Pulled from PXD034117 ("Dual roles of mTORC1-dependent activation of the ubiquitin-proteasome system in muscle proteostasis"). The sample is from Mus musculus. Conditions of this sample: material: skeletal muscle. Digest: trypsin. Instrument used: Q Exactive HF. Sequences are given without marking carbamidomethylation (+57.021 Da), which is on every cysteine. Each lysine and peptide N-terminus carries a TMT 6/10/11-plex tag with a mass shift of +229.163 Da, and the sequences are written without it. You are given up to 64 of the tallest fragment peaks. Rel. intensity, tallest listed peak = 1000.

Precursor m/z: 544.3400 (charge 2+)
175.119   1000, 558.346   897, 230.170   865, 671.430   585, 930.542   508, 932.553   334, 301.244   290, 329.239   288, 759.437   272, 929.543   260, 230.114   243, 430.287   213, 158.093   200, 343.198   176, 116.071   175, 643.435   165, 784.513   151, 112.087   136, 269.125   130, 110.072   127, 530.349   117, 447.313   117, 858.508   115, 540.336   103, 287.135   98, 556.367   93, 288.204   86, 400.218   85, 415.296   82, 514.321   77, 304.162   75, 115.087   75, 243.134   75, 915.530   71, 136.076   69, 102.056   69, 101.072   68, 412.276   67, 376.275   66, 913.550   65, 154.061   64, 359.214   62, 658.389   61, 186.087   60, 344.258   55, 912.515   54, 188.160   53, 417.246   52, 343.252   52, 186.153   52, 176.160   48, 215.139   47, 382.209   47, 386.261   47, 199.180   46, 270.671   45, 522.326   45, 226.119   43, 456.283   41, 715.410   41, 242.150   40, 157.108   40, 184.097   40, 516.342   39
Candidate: VTQLLER (near certain)
Modified residues: only the fixed ones; Calculated monoisotopic mass: 1086.6600 Da; Mass error: +5.0 ppm; Bonds covered: 6 of 6; Order not fixed by the main ion series: none
Fragment assignments: 101.072 is immonium Q, 102.056 is immonium E, 112.087 is immonium R-NH3, 157.108 is y1-H2O+, 158.093 is y1-NH3+, 175.119 is y1+, 215.139 is internal-LE-CO, 230.114 is internal-TQ, 230.170 is whole tag, 242.150 is internal-QL, 243.134 is internal-LE, 287.135 is y2-NH3+, 301.244 is a1+, 304.162 is y2+, 329.239 is b1+, 343.198 is internal-TQL, 400.218 is y3-NH3+, 412.276 is b2-H2O+, 417.246 is y3+, 430.287 is b2+, 456.283 is internal-TQLL, 530.349 is a3+, 540.336 is b3-H2O+, 558.346 is b3+, 643.435 is a4+, 658.389 is y5+, 671.430 is b4+, 759.437 is y6+, 784.513 is b5+, 913.550 is b6+